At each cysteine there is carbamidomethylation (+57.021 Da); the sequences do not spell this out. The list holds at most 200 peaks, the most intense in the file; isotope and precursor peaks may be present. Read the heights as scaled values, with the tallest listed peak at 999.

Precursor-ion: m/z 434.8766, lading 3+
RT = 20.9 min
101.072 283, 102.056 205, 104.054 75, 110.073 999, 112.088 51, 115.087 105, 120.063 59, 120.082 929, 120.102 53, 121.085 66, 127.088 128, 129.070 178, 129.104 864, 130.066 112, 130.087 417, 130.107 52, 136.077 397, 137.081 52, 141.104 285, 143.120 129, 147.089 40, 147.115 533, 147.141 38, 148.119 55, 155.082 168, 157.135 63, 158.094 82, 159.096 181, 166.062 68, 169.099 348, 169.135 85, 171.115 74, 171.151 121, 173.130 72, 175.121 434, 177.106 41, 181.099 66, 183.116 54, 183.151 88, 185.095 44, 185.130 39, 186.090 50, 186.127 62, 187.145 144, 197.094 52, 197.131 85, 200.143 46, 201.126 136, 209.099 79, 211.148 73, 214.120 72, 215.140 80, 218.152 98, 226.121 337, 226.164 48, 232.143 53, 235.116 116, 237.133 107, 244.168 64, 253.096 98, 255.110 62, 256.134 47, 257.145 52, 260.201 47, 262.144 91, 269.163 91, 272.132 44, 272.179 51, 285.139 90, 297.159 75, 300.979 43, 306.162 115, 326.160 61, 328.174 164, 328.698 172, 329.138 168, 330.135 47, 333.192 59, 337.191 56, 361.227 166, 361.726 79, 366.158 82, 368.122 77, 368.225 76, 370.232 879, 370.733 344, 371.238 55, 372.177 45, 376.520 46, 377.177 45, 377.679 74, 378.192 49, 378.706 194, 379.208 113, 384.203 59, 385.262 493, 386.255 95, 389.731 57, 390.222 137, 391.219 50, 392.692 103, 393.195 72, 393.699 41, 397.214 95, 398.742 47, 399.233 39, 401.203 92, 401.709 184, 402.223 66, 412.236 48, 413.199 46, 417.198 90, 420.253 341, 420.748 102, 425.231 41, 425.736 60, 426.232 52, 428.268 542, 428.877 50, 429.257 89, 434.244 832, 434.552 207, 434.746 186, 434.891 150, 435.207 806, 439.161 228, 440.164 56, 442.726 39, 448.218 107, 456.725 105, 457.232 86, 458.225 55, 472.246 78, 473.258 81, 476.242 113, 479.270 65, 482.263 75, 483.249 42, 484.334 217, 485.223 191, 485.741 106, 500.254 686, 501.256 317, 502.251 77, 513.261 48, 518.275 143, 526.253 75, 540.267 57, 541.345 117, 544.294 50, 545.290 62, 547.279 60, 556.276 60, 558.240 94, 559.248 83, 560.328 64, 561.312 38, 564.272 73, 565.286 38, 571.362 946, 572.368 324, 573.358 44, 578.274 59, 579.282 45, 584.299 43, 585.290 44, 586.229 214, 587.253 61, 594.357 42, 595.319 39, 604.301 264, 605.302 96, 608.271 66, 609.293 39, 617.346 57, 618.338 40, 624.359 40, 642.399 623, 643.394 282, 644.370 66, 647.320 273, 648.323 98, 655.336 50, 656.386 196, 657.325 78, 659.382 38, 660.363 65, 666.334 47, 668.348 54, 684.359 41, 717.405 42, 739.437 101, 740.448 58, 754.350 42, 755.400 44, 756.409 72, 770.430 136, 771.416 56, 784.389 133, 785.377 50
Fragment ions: 147.115 y1, 218.152 y2, 476.242 y4, 547.279 y5, 604.301 y6, 253.096 b2, 368.122 b3, 439.161 b4, 586.229 b5, 129.104 y1-H2O, 130.087 y1-NH3, 200.143 y2-H2O, 201.126 y2-NH3, 458.225 y4-H2O, 585.290 y11-H2O++, 558.240 a5, 428.877 precursor-H2O+++, 330.135 internal AEE, 102.056 Imm-E, 110.073 Imm-H, 120.082 Imm-F, 121.085 Imm-F iso1, 130.107 y1-H2O iso1, 148.119 y1 iso1, 440.164 b4 iso1, 605.302 y6 iso1
Leading candidate: DHDAFLGAEEAK
Conf.: 95%
Modified residues: none; Elemental formula: C56H83N15O21; Calculated mass: 1301.5888 Da; Mass error: +14.7 ppm; Bond coverage: 9 of 11; From protein: Calumenin (CALU, O43852); Species: Homo sapiens; Precursor neutral mass: 1301.608 Da; Cleavage: one end was not made by the enzyme

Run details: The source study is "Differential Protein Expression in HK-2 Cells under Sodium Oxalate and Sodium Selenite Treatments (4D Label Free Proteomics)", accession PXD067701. Organism(s): Homo sapiens. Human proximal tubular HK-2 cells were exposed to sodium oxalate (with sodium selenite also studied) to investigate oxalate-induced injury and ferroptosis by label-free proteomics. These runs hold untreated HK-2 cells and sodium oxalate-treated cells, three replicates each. Conditions of this sample: strain: HK-2; material: cells; treatment: sodium oxalate. The peptides result from digestion with trypsin. Instrument: Q Exactive; fragmentation: HCD.